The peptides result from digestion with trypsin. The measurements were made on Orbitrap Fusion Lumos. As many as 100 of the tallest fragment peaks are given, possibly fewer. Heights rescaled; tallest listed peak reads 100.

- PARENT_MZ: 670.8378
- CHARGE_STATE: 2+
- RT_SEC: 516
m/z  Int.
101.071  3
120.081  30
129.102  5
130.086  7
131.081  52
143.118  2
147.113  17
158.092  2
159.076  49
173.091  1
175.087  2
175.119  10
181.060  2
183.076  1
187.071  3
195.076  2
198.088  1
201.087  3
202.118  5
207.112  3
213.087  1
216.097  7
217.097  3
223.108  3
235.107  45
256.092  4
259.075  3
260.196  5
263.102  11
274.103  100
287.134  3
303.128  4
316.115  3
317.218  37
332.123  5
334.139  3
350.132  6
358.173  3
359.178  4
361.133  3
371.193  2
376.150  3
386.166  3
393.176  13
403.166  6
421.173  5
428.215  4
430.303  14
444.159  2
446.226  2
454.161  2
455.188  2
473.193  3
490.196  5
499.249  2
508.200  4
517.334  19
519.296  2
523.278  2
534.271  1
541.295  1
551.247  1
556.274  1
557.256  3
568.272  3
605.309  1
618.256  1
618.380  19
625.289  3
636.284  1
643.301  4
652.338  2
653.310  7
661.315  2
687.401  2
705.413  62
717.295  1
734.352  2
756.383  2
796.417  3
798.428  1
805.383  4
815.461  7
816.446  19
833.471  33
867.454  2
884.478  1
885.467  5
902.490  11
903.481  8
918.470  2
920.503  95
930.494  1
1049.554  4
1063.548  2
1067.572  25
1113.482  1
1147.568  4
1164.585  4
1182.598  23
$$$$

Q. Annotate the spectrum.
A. [(147.113, "y1+ +K"), (260.196, "y2+ +I"), (317.218, "y3+ +G"), (430.303, "y4+ +I"), (517.334, "y5+ +S"), (618.380, "y6+ +T"), (705.413, "y7+ +S"), (833.471, "y8+ +Q"), (920.503, "y9+ +S"), (1067.572, "y10+ +F"), (1182.598, "y11+ +D"), (159.076, "b2+ +SA"), (274.103, "b3+ +D"), (421.173, "b4+ +F"), (508.200, "b5+ +S"), (129.102, "y1-H2O+"), (130.086, "y1-NH3+"), (687.401, "y7-H2O+"), (815.461, "y8-H2O+"), (816.446, "y8-NH3+"), (902.490, "y9-H2O+"), (903.481, "y9-NH3+"), (1049.554, "y10-H2O+"), (1164.585, "y11-H2O+"), (256.092, "b3-H2O+"), (490.196, "b5-H2O+"), (618.256, "b6-H2O+"), (131.081, "a2+"), (393.176, "a4+"), (187.071, "AD internal"), (198.088, "SQ-H2O internal"), (207.112, "FS-CO internal"), (216.097, "SQ internal"), (217.097, "FS-H2O internal"), (235.107, "FS internal"), (263.102, "DF internal"), (303.128, "SQS internal"), (332.123, "DFS-H2O internal"), (334.139, "ADF internal"), (350.132, "DFS internal"), (101.071, "Imm-Q"), (120.081, "Imm-F")]

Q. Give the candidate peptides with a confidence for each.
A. SADFSQSTSIGIK
Reliability: firm, 99%

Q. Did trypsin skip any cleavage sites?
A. No missed sites.